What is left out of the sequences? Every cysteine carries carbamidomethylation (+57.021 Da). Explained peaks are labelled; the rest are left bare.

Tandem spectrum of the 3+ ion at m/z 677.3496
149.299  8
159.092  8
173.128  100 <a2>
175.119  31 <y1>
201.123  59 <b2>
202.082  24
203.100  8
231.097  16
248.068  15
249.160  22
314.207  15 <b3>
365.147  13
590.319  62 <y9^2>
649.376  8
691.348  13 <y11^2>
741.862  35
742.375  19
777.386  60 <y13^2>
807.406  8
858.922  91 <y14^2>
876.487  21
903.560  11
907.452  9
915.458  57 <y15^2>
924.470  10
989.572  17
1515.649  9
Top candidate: SLLYATSDVRDCYVLVR
Assignment confidence: firm, 99%
Modifications: only the fixed ones
Calculated mass: 2029.0303 Da
From protein: DUF676 domain-containing protein (ASPBRDRAFT_171236, A0A1L9URE2)
Protein positions: 197-213
Organism: Aspergillus brasiliensis
Precursor neutral mass: 2029.027 Da
Stretches of unproven order: S1-L2, A5-T6, S7-D8, V9-V16

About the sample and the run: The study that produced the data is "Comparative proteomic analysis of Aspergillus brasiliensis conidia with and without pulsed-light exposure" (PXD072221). The sample material stems from Aspergillus brasiliensis CBS 101740. Sample conditions: strain: CBS 101740; material: conidia; treatment: untreated control; dose: 0 J/cm2. The digestion used trypsin. Acquisition was done on Q Exactive HF.